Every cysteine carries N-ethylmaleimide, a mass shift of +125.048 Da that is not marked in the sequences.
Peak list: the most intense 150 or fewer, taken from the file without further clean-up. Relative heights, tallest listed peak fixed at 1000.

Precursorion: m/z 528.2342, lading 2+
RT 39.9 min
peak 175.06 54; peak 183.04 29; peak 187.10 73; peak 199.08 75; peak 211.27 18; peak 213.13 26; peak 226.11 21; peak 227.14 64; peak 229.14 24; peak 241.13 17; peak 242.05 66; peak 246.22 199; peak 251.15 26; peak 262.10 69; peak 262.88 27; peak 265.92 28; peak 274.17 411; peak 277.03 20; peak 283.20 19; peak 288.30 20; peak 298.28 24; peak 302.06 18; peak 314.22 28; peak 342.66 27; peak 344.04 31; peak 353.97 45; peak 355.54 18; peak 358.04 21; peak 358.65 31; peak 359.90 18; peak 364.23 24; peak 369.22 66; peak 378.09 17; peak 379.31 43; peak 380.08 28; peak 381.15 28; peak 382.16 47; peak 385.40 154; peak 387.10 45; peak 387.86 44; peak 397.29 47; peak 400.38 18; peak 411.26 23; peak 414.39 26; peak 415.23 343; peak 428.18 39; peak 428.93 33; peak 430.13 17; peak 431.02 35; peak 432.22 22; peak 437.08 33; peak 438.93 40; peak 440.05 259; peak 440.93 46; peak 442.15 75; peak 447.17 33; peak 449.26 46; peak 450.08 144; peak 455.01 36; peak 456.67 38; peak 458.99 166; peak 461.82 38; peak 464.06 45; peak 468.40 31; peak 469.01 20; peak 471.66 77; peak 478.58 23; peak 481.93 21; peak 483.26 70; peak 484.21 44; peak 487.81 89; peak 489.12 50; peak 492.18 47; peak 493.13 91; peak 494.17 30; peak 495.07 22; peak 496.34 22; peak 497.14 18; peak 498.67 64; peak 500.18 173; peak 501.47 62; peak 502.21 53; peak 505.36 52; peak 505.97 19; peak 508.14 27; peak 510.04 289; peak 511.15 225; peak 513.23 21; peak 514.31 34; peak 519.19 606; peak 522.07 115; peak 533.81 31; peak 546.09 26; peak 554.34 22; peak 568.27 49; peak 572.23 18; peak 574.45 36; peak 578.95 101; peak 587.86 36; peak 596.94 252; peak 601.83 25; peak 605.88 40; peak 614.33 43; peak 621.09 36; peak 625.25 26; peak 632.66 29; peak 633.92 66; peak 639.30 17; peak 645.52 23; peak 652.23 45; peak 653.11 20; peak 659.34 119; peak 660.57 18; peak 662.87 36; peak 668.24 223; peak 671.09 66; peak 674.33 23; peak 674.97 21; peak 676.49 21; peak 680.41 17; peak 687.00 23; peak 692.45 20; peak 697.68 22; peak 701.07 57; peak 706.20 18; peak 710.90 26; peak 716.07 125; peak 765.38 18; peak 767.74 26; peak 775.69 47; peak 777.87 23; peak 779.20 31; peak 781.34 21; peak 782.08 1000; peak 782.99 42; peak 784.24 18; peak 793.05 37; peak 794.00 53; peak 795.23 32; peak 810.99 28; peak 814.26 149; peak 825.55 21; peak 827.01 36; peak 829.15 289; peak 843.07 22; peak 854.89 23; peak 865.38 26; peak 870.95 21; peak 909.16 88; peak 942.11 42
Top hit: SWNAFGMDK
Probability: 0.99
Alternative assignments: none close
Modified residues: none; Monoisotopic mass: 1054.4542 Da; Intensity explained: 30%; Bond coverage: 6 of 8; Neutral mass: 1054.454 Da; Order not fixed by the main ion series: S1-W2, G6-M7
Ions assigned: 262.10 y2, 450.08 y4, 596.94 y5, 668.24 y6, 782.08 y7, 274.17 b2, 458.99 b4, 909.16 b8, 519.19 prec-H2O^2+, 782.99 y7 13C

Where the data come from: The peptides result from digestion with trypsin. Note that the data were acquired on Orbitrap Fusion Lumos with CID fragmentation. Fragment masses are of low resolution, good to about 0.5 m/z.